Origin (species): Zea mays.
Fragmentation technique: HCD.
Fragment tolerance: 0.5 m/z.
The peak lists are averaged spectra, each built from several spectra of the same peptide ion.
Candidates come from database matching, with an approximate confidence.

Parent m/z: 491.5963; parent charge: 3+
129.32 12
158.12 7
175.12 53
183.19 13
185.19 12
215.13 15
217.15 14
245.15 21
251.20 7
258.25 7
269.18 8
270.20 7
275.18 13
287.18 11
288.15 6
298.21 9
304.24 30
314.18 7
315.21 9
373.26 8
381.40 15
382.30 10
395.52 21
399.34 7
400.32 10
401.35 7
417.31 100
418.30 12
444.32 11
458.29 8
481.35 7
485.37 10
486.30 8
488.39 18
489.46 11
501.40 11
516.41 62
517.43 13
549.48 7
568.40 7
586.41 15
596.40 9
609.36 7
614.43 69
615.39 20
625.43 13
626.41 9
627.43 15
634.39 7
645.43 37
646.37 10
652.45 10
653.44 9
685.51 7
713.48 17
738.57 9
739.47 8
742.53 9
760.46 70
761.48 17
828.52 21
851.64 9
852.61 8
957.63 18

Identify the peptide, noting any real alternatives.
KWEGLVDEVLER
How sure: 99%

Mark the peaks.
m/z 175.12: y1
m/z 251.20: b4^2+
m/z 287.18: y2-NH3 or a2
m/z 298.21: b2-NH3
m/z 304.24: y2
m/z 315.21: b2
m/z 399.34: y3-H2O
m/z 400.32: y3-NH3
m/z 417.31: y3
m/z 418.30: y3 13C
m/z 444.32: b3
m/z 501.40: b4
m/z 516.41: y4
m/z 517.43: y4 13C
m/z 586.41: a5
m/z 596.40: b5-H2O
m/z 614.43: b5
m/z 615.39: b5 13C
m/z 627.43: y5-H2O
m/z 645.43: y5
m/z 646.37: y5 13C
m/z 713.48: b6
m/z 760.46: y6
m/z 761.48: y6 13C
m/z 828.52: b7
m/z 957.63: b8

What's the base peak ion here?
Peak m/z 417.31 -> y3: the last 3 residues (LER), charge 1+.

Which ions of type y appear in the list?
y1, y2, y3, y4, y5 and y6.